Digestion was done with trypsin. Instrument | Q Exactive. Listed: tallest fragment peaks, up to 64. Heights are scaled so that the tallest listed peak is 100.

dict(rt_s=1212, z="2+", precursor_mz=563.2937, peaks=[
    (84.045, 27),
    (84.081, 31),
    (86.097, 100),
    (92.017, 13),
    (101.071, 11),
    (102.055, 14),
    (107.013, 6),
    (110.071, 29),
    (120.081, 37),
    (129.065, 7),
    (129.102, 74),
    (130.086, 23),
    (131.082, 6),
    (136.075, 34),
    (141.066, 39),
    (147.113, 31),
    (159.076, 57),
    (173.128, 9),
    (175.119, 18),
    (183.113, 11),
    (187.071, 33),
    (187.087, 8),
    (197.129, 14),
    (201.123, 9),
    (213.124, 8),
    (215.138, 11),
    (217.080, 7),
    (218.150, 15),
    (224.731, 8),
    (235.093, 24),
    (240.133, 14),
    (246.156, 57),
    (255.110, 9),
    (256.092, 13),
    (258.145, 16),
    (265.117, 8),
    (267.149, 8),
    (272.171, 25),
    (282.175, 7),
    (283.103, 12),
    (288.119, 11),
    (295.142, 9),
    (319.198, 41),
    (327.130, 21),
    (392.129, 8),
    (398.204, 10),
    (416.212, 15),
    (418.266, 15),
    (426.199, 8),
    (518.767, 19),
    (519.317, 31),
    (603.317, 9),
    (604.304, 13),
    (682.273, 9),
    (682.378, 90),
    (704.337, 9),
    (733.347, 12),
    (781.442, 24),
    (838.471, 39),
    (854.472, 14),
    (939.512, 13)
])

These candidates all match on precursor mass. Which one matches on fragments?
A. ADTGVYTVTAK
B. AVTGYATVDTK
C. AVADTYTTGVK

A = ADTGVYTVTAK.

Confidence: very high
Assigned peaks: 84.081 [imm. K-NH3], 129.102 [y1-H2O], 130.086 [y1-NH3], 136.075 [imm. Y], 147.113 [y1], 159.076 [a2], 187.071 [b2], 201.123 [y2-NH3], 218.150 [y2], 240.133 [TGV-H2O internal], 258.145 [TGV internal], 288.119 [b3], 319.198 [y3], 327.130 [b4-H2O], 418.266 [y4], 426.199 [b5-H2O], 518.767 [y10-H2O++], 519.317 [y5], 682.378 [y6], 781.442 [y7], 838.471 [y8], 939.512 [y9]